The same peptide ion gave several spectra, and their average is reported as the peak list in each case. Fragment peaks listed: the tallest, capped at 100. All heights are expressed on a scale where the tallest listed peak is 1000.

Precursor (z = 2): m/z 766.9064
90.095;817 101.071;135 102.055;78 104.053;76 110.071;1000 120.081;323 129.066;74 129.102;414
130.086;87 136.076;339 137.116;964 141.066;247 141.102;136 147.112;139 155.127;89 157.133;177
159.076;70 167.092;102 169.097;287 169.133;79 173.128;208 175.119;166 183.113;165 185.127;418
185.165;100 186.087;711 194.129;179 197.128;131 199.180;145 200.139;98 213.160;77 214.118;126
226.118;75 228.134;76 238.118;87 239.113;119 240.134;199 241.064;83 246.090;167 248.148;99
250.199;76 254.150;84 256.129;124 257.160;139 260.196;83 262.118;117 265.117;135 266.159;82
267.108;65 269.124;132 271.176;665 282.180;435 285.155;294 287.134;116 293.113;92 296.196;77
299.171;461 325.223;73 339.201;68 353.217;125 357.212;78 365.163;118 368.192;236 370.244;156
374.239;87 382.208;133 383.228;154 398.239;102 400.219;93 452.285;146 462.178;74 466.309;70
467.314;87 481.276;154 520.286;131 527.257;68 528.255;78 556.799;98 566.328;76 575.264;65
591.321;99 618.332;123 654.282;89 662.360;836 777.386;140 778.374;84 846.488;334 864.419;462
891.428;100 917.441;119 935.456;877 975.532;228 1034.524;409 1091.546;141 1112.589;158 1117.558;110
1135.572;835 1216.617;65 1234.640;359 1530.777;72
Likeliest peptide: GGAIVTVASDAAHTPR(+10), 99%
Explained intensity: 42%
Protein match: 2,3-dihydro-2,3-dihydroxybenzoate dehydrogenase (entA, P15047)
Residues: 123-138
Species: Escherichia coli
Fragment matches: 110.071 imm H | 185.127 y1 | 186.087 b3 | 271.176 a4 | 282.180 y2 | 299.171 b4 | 370.244 a5 | 383.228 y3 | 398.239 b5 | 481.276 b6-H2O | 520.286 y4 | 591.321 y5 | 662.360 y6 | 777.386 y7 | 864.419 y8 | 917.441 y9-H2O | 935.456 y9 | 1034.524 y10 | 1117.558 y11-H2O | 1135.572 y11 | 1234.640 y12

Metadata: organism=Escherichia coli. Ions fragmented via HCD.